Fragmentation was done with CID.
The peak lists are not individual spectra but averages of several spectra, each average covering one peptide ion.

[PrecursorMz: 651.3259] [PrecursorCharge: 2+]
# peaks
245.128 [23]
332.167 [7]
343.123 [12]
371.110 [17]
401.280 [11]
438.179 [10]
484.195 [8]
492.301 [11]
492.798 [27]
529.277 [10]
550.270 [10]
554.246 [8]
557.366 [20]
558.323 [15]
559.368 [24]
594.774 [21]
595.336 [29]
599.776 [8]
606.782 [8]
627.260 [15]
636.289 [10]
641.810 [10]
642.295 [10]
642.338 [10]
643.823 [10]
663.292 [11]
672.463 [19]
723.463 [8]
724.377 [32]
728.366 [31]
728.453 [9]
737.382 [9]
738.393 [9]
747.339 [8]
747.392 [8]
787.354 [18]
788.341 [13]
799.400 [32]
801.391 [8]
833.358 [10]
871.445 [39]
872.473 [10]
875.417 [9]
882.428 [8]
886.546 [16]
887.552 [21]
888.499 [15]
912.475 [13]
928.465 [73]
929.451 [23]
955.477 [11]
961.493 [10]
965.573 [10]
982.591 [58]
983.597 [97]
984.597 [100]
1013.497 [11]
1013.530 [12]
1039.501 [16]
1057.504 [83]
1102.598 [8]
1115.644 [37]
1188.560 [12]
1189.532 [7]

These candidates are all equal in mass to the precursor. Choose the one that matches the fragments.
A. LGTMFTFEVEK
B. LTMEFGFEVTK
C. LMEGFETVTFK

The answer is C, LMEGFETVTFK. How many b and y ions match? 3 for A, 2 for B and 7 for C.

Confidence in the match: 0.99
Fragment annotation: 245.128: b2 | 594.774: y10^2 | 595.336: y5 | 724.377: y6 | 871.445: y7 | 928.465: y8 | 1039.501: y9-H2O | 1057.504: y9